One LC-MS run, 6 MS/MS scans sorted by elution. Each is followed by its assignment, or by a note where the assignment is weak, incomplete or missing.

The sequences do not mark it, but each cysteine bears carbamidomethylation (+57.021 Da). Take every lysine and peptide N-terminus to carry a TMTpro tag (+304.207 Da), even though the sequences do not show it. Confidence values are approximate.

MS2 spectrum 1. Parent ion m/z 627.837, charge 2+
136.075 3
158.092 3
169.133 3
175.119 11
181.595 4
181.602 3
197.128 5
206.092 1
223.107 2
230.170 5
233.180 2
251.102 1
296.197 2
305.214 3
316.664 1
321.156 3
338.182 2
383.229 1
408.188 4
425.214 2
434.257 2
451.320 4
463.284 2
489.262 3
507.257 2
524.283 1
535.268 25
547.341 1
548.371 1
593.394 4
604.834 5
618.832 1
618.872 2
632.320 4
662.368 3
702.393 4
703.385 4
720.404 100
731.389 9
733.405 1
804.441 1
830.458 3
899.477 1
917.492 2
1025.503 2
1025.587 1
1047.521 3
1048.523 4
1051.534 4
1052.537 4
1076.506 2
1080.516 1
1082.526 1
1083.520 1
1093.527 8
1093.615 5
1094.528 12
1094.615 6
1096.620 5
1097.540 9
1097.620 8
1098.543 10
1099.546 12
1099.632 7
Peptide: S[Formyl]DPVVSYR, probability 90%
Protein: Elongation factor 2 (Eef2, P58252)
Order not shown by the fragments: S1-D2
Marked peaks: y6 at 720.404; b2 at 535.268; y1 at 175.119; b4 at 731.389; internal-PV at 197.128; a4 at 703.385; b3 at 632.320; y6-18 at 702.393; y3-17 at 408.188; b5 at 830.458; Y immonium at 136.075; y1-17 at 158.092; internal-PV-28 at 169.133; y2-17 at 321.156; whole tag at 305.214; internal-PVV at 296.197; internal-SY-28 at 223.107; y3 at 425.214; b6 at 917.492; y2 at 338.182; b6-18 at 899.477; precursor-18^2 at 618.832; internal-PVVS at 383.229; y4 at 524.283; internal-SY at 251.102

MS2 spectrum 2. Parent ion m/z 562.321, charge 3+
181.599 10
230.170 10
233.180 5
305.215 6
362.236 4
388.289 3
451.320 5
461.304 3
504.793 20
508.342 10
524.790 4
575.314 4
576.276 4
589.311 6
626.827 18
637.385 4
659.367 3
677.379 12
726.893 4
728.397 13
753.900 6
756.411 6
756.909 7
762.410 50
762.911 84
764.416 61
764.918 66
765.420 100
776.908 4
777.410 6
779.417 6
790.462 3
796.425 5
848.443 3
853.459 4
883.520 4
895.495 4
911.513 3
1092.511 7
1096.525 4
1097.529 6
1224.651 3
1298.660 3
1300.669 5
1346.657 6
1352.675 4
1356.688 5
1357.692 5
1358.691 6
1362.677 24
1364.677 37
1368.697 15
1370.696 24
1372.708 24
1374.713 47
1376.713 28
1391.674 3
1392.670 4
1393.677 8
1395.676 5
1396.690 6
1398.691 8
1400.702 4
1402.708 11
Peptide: unknown

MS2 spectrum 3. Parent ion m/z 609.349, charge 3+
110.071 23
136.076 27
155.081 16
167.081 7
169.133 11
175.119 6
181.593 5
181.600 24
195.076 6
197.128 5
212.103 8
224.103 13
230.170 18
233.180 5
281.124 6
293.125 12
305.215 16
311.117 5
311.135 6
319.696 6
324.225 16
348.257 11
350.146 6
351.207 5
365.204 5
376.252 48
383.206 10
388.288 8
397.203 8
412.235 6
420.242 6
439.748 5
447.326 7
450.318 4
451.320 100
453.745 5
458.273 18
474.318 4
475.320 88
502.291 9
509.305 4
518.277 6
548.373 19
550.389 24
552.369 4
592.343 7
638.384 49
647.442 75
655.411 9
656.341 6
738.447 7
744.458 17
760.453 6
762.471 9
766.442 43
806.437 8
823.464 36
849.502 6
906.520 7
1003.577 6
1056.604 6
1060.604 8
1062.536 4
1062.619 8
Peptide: AVYQGPGSS[Formyl]PVK, probability 85% or other, probability 15%
Protein: Catechol O-methyltransferase (Comt, O88587)
Order not shown by the fragments: none
Marked peaks: y1 at 451.320; b2 at 475.320; y3 at 647.442; b3 at 638.384; b1 at 376.252; b4 at 766.442; b5 at 823.464; Y immonium at 136.076; y2 at 550.389; y4-18 at 744.458; whole tag at 305.215; internal-GP at 155.081; y3^2 at 324.225; internal-PV-28 at 169.133; a1 at 348.257; y7^2 at 502.291; y4 at 762.471; y8 at 1060.604; b5-17 at 806.437; internal-GPG at 212.103; a4 at 738.447; a2 at 447.326; y6 at 906.520; y7 at 1003.577; y5 at 849.502; internal-PV at 197.128

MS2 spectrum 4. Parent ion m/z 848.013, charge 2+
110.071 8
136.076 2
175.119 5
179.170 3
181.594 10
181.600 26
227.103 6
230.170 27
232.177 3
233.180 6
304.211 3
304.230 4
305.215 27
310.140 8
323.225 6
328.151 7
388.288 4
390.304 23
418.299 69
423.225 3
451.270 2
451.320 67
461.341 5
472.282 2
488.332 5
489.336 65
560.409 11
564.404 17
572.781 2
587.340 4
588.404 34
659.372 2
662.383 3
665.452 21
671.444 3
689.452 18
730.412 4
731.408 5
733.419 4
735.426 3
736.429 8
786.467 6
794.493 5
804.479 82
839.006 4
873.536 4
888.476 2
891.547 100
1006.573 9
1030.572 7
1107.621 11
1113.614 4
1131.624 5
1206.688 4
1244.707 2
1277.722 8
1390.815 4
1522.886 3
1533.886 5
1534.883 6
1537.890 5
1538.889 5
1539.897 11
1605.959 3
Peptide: LAVTDPETIK, probability 99%
Protein: Cytochrome P450 3A11 (Cyp3a11, Q64459)
Termini: one end was not made by the enzyme
Order not shown by the fragments: none
Marked peaks: y5 at 891.547; b5 at 804.479; b1 at 418.299; y1 at 451.320; b2 at 489.336; b3 at 588.404; whole tag at 305.215; a1 at 390.304; y3 at 665.452; b4 at 689.452; y2 at 564.404; y7 at 1107.621; a3 at 560.409; y6 at 1006.573; internal-PET-18 at 310.140; y9 at 1277.722; internal-PET at 328.151; b7 at 1030.572; b5-18 at 786.467; internal-PE at 227.103; a2 at 461.341; y4 at 794.493; b8 at 1131.624; y5-18 at 873.536; b8-18 at 1113.614; precursor-18^2 at 839.006; y8 at 1206.688; b4-18 at 671.444; b9 at 1244.707

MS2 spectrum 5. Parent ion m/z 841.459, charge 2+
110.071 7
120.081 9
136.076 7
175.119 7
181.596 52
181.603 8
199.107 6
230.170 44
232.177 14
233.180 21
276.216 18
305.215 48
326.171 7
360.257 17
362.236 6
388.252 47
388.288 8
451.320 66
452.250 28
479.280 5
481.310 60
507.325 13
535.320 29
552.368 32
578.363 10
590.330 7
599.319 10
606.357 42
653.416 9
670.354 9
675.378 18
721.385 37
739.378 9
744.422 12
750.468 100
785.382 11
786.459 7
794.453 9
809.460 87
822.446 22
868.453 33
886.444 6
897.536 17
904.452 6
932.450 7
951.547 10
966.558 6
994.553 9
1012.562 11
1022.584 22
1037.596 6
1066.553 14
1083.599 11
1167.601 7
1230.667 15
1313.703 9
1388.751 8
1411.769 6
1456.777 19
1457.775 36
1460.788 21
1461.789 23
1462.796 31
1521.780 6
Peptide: M[Oxidation]FAS[Formyl]FPTTK, probability 90%
Order not shown by the fragments: none
Marked peaks: y4 at 750.468; precursor-64^2 at 809.460; y1 at 451.320; whole tag at 305.215; b3-64 at 606.357; b4-64 at 721.385; b5-64 at 868.453; y2 at 552.368; b2-64 at 535.320; b1 at 452.250; y5 at 897.536; y8 at 1230.667; b7-64 at 1066.553; y7 at 1083.599; b4 at 785.382; y6 at 1012.562; b2 at 599.319; y3 at 653.416; y6-18 at 994.553; b3 at 670.354; F immonium at 120.081; b8-64 at 1167.601; b5 at 932.450; a5 at 904.452

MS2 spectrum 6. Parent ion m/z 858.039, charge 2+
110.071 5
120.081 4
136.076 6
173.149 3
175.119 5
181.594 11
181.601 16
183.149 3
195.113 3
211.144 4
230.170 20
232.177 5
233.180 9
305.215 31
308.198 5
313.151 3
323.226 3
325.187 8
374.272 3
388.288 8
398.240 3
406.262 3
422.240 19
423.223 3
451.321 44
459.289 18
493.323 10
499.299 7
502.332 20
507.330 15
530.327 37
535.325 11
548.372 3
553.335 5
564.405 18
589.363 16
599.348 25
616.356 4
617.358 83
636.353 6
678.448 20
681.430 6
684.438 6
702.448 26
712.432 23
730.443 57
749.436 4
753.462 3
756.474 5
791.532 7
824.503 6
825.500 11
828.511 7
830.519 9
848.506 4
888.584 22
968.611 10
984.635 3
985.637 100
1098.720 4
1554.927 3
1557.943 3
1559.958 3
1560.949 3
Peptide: PGASLPPLNLK, probability 99%
Order not shown by the fragments: P1-G2
Marked peaks: y6 at 985.637; b4 at 617.358; b5 at 730.443; y1 at 451.321; b3 at 530.327; whole tag at 305.215; a5 at 702.448; b4-18 at 599.348; b5-18 at 712.432; y5 at 888.584; y3 at 678.448; a3 at 502.332; internal-PPLN at 422.240; b2 at 459.289; y2 at 564.405; a4 at 589.363; internal-PPLNL at 535.325; y6-17 at 968.611; y6^2 at 493.323; internal-PLN at 325.187; y4 at 791.532; internal-LPP at 308.198; y7 at 1098.720; internal-LP at 211.144; internal-LP-28 at 183.149; internal-PP at 195.113; a1 at 374.272

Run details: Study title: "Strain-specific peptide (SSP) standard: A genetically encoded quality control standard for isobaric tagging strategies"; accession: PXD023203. Material from Mus musculus was analysed. The sample: material: liver; mixed channels: liver from 8 mouse strains (129S1/SvImJ, A/J, C57BL/6J, CAST/EiJ, NOD/ShiLtJ, NZO/HlLtJ, PWK/PhJ, WSB/EiJ). Proteins were subjected to digestion with trypsin. Recorded with HCD fragmentation (instrument: Orbitrap Eclipse).